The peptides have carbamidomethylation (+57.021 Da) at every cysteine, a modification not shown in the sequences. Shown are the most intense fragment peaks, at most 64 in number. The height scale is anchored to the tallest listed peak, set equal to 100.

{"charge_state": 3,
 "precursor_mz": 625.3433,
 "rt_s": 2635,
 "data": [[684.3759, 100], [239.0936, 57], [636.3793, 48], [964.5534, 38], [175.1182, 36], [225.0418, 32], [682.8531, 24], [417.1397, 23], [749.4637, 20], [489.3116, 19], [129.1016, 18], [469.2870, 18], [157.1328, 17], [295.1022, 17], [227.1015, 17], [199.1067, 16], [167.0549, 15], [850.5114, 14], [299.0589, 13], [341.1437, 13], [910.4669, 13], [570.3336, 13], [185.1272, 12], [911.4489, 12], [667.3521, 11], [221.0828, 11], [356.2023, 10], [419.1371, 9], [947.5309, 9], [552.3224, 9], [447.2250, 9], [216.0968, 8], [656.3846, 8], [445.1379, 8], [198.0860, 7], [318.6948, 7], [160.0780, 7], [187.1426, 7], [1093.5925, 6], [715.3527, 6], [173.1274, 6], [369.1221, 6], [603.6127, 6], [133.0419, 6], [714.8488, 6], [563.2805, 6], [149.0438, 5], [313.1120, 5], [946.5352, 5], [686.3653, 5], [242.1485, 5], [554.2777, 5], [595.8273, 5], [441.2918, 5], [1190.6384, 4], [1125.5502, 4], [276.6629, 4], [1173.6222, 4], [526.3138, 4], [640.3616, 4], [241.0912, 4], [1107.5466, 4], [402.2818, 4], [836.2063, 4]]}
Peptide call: RQAITNPENTIFSVKR [confident]
Modified residues: none
Chemical formula: C81H136N26O25
Precursor mass error: -4.8 ppm
Explained intensity: 62%
Backbone bonds with an ion: 12 of 15
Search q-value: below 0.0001
Protein match: Chaperone protein DnaK (dnaK, A0A0K2GDF1)
Residues: 56-71
Taxon: Nitrospira moscoviensis
Neutral mass: 1873.008 Da
Residues whose order the peaks leave open: R1-A3, V14-K15
Assignments:
157.1328	internal AI-28
175.1182	y1
185.1272	internal AI
198.0860	internal TN-18
199.1067	internal PE-28
216.0968	internal TN
227.1015	internal PE
276.6629	b5-18^2+
318.6948	y5^2+
341.1437	internal NPE
356.2023	b3
402.2818	y3
441.2918	a4
447.2250	b8-17^2+
469.2870	b4
489.3116	y4
552.3224	b5-18
554.2777	b10-18^2+
563.2805	b10^2+
570.3336	b5
595.8273	y10^2+
636.3793	y5
656.3846	a6
667.3521	b6-17
684.3759	b6
749.4637	y6
850.5114	y7
910.4669	b8
946.5352	y8-18
947.5309	y8-17
964.5534	y8
1093.5925	y9
1107.5466	b10-18
1125.5502	b10
1173.6222	y10-17
1190.6384	y10

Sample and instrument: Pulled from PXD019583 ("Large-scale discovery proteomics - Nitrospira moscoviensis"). The sample derives from Nitrospira moscoviensis. Sample details: run type: fraction series; strain: M-1; genome: NZ_CP011801.1; material: cells; medium: NOB mineral salts medium with nitrite; setting: membrane bioreactor, steady state; extract: soluble protein fraction, high pH reversed-phase fractionated; fraction: high pH fraction 6. Digested with trypsin. Acquisition was done on Q Exactive.